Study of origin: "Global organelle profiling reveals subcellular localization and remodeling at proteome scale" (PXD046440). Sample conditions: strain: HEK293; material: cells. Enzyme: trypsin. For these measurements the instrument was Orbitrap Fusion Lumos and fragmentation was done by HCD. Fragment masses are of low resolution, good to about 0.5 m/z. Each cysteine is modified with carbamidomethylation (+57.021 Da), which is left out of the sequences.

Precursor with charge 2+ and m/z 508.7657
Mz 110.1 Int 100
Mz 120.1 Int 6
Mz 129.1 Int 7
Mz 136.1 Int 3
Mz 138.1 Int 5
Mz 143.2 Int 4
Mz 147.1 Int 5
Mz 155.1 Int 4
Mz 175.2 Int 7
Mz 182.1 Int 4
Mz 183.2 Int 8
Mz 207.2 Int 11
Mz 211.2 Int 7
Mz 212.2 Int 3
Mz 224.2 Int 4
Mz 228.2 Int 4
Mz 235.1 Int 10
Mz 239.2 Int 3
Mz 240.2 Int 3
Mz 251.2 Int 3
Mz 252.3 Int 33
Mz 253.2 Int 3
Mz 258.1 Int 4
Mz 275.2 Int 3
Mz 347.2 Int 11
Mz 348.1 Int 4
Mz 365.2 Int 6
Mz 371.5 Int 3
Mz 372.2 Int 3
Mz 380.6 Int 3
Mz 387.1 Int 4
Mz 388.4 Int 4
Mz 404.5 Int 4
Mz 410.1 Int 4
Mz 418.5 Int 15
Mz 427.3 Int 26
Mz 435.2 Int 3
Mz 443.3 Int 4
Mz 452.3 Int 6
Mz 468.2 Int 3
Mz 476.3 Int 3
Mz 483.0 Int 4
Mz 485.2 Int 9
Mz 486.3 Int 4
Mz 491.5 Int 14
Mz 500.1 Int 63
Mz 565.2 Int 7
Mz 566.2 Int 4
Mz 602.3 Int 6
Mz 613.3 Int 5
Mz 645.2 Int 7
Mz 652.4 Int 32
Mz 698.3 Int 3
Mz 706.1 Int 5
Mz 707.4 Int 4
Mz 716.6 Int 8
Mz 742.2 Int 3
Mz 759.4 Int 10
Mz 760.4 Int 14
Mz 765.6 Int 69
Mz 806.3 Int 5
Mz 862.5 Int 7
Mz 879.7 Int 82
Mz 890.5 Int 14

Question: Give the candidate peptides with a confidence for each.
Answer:
1. HNLSLNRY (almost certain, 99%)

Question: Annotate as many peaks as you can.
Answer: imm. Y = 136.1 | y1 = 182.1 | a2 = 224.2 | b2-NH3 = 235.1 | b2 = 252.3 | b3-H2O = 347.2 | b3 = 365.2 | b7²⁺ = 418.5 | p-H2O²⁺ = 500.1 | y5 = 652.4 | y6 = 765.6 | y7-NH3 = 862.5 | y7 = 879.7

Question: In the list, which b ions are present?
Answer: b2, b3 and b7.